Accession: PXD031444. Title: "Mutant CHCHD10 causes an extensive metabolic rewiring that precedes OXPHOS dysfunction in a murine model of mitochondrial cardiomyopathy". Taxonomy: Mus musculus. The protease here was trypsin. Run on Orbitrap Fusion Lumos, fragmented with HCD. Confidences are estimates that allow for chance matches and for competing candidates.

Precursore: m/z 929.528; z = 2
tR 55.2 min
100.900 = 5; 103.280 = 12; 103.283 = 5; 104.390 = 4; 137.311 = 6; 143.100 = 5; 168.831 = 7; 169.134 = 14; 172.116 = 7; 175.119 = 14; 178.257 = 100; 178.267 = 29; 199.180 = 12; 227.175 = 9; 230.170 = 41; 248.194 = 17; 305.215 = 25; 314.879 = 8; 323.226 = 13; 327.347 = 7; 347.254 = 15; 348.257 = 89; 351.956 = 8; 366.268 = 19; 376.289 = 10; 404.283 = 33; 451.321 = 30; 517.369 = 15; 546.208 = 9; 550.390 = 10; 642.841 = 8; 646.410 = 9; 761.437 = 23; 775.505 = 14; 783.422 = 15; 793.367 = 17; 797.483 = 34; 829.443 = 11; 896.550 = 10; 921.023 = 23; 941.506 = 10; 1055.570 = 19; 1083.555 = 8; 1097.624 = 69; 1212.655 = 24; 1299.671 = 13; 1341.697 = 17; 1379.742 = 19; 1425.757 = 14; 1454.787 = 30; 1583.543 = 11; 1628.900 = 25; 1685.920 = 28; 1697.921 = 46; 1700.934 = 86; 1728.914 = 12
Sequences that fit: none found
Neutral mass: 1857.041 Da